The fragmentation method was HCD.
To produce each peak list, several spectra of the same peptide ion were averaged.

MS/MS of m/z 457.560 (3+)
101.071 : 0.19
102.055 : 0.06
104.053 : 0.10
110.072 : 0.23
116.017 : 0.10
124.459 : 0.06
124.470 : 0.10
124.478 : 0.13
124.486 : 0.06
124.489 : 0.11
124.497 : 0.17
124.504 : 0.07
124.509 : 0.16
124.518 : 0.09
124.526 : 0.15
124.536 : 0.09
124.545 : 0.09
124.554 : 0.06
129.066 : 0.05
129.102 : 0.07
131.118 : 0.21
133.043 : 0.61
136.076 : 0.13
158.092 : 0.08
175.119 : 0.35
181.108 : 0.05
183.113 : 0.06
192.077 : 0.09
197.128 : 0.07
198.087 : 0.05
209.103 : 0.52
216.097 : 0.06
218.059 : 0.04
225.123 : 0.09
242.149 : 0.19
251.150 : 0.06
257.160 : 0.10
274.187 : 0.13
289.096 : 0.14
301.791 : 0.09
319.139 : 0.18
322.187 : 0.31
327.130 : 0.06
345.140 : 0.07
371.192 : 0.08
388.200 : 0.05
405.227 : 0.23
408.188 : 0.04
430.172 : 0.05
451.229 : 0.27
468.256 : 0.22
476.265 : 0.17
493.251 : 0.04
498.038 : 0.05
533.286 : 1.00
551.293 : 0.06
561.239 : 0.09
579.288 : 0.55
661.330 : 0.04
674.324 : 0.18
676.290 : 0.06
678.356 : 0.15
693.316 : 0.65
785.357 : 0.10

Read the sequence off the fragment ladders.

For the precursor at m/z 457.560 in charge state 3+, the neutral mass is 1369.658 Da.

Starting from water plus a proton (19.018), the y series reads from the C-terminus:
y1 175.119: +156.101 = R
y2 274.187: +99.068 = V
y3 405.227: +131.040 = M
y4 476.265: +71.038 = A
y5 533.286: +57.021 = G
y ion 693.316: +160.030 = a mass that would fit C + G
MH+ minus the last y ion: 677.35 = a stretch that the mass alone does not identify

The b ions, taken from the N-terminus, build up from a proton (1.007):
b2 209.103: +208.096 = a mass that would fit A + H
b3 322.187: +113.084 = L/I
b4 451.229: +129.042 = E
b5 579.288: +128.059 = Q
b6 678.356: +99.068 = V

So far the sequence reads <208.096>LEQV<160.030>GAMVR, with masses in place of the unread parts. Leu and Ile weigh the same, so both are written L.

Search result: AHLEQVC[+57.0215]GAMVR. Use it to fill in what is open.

AH weighs 208.096, for the gap of 208.096.
C[+57.0215] weighs 160.031, for the gap of 160.030.
Total: 1369.659 Da calculated, 1369.658 Da from the precursor.

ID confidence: almost certain
Identified fragments: 101.07 -> immonium Q, 102.06 -> immonium E, 104.05 -> immonium M, 110.07 -> immonium H, 129.07 -> internal-GA, 133.04 -> immonium C(cam), 158.09 -> y1-NH3+, 175.12 -> y1+, 181.11 -> a2+, 209.10 -> b2+, 218.06 -> internal-C[+57.0215]G, 251.15 -> internal-HL, 257.16 -> y2-NH3+, 274.19 -> y2+, 289.10 -> internal-C[+57.0215]GA, 322.19 -> b3+, 371.19 -> internal-LEQ, 388.20 -> y3-NH3+, 405.23 -> y3+, 451.23 -> b4+, 476.27 -> y4+, 533.29 -> y5+, 551.29 -> a5+, 579.29 -> b5+, 661.33 -> b6-NH3+, 676.29 -> y6-NH3+, 678.36 -> b6+, 693.32 -> y6+